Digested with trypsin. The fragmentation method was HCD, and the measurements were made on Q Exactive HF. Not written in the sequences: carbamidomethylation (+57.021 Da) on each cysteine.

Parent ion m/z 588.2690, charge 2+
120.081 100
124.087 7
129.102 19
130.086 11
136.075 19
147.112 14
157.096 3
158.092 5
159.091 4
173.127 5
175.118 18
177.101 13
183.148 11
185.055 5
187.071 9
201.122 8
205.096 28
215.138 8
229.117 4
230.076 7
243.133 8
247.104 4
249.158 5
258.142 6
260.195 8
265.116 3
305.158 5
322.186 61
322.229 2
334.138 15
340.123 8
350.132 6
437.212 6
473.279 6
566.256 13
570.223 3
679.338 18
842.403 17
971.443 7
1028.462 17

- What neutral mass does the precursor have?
  (m/z − 1.00728) × 2 = 1174.523 Da.

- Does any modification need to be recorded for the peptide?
  None.

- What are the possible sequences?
  * FGEYIEDFR (confident, 99%)

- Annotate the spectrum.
  120.08 -> imm. F, 136.08 -> imm. Y, 158.09 -> y1-NH3, 175.12 -> y1, 177.10 -> a2, 187.07 -> internal GE, 205.10 -> b2, 215.14 -> internal IE-CO, 243.13 -> internal IE, 305.16 -> y2-NH3, 322.19 -> y2, 334.14 -> b3, 350.13 -> internal GEY, 437.21 -> y3, 566.26 -> y4, 679.34 -> y5, 842.40 -> y6, 971.44 -> y7, 1028.46 -> y8

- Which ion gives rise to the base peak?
  m/z 120.081 = imm. F; the immonium ion of phenylalanine.

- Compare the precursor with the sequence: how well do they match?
  Referenced to the computed m/z of 588.2720, the error is -5.1 ppm.